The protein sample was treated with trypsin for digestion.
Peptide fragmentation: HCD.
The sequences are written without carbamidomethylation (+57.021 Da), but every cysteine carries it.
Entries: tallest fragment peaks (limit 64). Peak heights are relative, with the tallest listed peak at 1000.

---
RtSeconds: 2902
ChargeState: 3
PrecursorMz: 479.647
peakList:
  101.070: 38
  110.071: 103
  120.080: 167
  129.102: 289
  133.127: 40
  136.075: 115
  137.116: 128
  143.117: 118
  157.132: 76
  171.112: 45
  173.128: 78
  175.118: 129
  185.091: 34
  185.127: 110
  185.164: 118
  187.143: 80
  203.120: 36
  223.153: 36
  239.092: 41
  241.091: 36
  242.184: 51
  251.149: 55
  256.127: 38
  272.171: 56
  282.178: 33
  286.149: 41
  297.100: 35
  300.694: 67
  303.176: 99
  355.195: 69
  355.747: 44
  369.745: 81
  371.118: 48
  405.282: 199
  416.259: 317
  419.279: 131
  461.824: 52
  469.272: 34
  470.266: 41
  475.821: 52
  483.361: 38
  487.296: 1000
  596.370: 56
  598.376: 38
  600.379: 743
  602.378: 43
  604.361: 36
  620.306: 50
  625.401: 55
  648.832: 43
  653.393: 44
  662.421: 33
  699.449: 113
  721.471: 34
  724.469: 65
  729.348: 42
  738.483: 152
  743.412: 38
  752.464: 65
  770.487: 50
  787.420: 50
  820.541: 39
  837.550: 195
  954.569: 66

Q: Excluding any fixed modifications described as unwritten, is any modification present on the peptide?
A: No, there is none to report.

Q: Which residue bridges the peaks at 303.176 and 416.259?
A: Measured gap 113.083 versus residue mass 113.084: a match to leucine or isoleucine (L/I).

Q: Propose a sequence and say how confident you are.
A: LKKLPSAVIALQR
Confidence in the match: very high
Also possible: none

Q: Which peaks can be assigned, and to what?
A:
mz,ion
101.070,Q immonium
143.117,internal AV-CO
157.132,internal IA-CO
171.112,internal AV
175.118,y1+
185.091,internal PS
185.127,internal IA
242.184,b2+
256.127,internal PSA
286.149,y2-NH3+
300.694,y5++
303.176,y2+
355.195,internal PSAV
369.745,b7++
416.259,y3+
419.279,b8++
469.272,y9-NH3++
470.266,y4-NH3+
475.821,b9++
483.361,b4+
487.296,y4+
598.376,y11++
600.379,y5+
662.421,y12++
699.449,y6+
738.483,b7+
770.487,y7+
837.550,b8+
954.569,y9+

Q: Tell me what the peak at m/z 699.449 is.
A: m/z 699.449 is identified as y6+, representing the last 6 residues (VIALQR), charge 1+.

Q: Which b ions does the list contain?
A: b2, b4, b7, b8 and b9.